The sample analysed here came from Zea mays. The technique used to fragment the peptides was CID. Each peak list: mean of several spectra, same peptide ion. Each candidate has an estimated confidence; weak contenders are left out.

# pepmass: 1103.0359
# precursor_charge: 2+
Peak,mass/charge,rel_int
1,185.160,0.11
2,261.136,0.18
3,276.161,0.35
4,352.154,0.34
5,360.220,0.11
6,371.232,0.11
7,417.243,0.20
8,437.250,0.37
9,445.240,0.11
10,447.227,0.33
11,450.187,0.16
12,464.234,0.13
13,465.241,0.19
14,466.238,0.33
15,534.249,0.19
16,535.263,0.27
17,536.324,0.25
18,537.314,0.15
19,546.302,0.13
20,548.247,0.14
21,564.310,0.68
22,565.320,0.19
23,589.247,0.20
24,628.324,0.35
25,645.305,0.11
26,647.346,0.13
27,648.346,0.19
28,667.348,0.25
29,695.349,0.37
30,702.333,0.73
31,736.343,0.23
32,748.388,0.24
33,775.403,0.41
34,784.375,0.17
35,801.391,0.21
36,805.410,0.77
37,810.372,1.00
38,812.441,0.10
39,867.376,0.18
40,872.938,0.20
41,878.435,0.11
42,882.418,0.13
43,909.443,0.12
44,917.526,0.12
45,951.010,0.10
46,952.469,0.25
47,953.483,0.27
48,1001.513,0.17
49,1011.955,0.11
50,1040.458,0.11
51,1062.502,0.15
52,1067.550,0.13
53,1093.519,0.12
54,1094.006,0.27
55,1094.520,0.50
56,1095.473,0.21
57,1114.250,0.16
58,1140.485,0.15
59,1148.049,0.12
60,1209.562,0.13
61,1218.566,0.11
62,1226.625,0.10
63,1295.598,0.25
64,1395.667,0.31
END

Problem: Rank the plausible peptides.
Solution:
#1 FGFIVMDGN[+0.9840]GTLFGTLSGNTR: 99%

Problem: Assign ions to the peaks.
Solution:
y2: 276.161
y4: 447.227
y5: 534.249
y6: 647.346
y7: 748.388
y8: 805.410
y9: 952.469
y14: 1395.667
b3: 352.154
b4: 465.241
b5: 564.310
b6: 695.349
b7: 810.372
b8: 867.376
b11: 1140.485
b5-H2O: 546.302
a4: 437.250
a6: 667.348
precursor-H2O^2: 1094.006
precursor-NH3^2: 1094.520
internal FIV: 360.220
internal GFIV: 417.243
b5 M+1: 565.320
y9 M+1: 953.483

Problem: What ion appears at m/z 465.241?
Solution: m/z 465.241 is identified as b4, representing the first 4 residues (FGFI), charge 1+.